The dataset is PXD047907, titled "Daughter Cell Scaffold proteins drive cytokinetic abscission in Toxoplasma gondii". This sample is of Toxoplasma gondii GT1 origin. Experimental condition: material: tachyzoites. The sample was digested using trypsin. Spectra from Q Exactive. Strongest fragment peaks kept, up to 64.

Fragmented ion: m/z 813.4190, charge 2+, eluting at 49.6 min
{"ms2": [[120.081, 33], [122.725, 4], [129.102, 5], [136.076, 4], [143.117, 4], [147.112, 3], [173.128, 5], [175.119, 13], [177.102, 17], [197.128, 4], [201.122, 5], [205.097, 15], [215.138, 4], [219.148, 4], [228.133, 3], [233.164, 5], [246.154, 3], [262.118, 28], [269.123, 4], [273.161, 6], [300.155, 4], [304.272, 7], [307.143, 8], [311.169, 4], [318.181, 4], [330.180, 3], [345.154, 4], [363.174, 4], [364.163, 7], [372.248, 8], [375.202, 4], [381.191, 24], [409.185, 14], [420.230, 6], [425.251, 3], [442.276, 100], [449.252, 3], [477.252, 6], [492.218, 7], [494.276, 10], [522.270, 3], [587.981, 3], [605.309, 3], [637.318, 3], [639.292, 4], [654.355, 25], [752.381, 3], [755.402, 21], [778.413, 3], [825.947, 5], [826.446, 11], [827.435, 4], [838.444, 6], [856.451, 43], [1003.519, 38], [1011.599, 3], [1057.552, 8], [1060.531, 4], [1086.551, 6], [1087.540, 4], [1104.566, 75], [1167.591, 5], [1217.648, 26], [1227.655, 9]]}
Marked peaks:
175.119,y1 +R
246.154,y2 +A
442.276,y4 +PV
654.355,y6 +PD
755.402,y7 +T
856.451,y8 +T
1003.519,y9 +F
1104.566,y10 +T
1217.648,y11 +I
205.097,b2 +GF
262.118,b3 +G
409.185,b4 +F
522.270,b5 +I
425.251,y4-NH3
838.444,y8-H2O
1086.551,y10-H2O
1087.540,y10-NH3
605.309,b6-H2O
752.381,b7-H2O
177.102,a2
381.191,a4
494.276,a5
197.128,int(PV)
215.138,int(IT)
300.155,int(TTP)
318.181,int(GFI)
120.081,immonium F
Top hit: GFGFITFTTPDPVAR
Probability: 99%
Calculated mass: 1624.8249 Da; Precursor error: -0.9 ppm; Intensity explained: 74%; Bonds covered: 11 of 14; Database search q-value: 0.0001; Organism: Toxoplasma gondii